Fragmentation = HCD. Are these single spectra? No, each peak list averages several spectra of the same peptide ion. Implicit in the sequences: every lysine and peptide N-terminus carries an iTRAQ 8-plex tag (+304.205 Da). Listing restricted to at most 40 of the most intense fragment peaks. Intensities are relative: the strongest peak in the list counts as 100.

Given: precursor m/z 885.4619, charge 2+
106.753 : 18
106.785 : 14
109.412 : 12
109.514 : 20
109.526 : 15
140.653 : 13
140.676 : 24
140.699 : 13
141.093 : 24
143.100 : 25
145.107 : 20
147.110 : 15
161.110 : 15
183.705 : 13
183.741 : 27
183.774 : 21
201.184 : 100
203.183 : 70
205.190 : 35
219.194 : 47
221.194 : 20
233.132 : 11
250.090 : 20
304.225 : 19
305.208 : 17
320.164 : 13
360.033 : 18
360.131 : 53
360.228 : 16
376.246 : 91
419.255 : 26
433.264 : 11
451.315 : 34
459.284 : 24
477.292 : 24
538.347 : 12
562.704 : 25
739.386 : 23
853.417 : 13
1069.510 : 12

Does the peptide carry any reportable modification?
None.

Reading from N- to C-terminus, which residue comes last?
Residue: lysine (K).

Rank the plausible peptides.
ATFDNSEYSK (very strong)

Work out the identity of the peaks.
{"305.208": "cleaved tag", "376.246": "b1", "451.315": "y1", "459.284": "b2-H2O", "477.292": "b2", "538.347": "y2", "739.386": "b4", "853.417": "b5", "1069.510": "b7"}

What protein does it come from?
Sedoheptulose-1,7-bisphosphatase, chloroplastic (At3g55800, P46283), residues 268 to 277.

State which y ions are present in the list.
y1 and y2.

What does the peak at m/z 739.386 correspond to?
The annotation at m/z 739.386 is b4, which stands for the first 4 residues (ATFD), charge 1+.

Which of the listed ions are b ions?
b1, b2, b4, b5 and b7.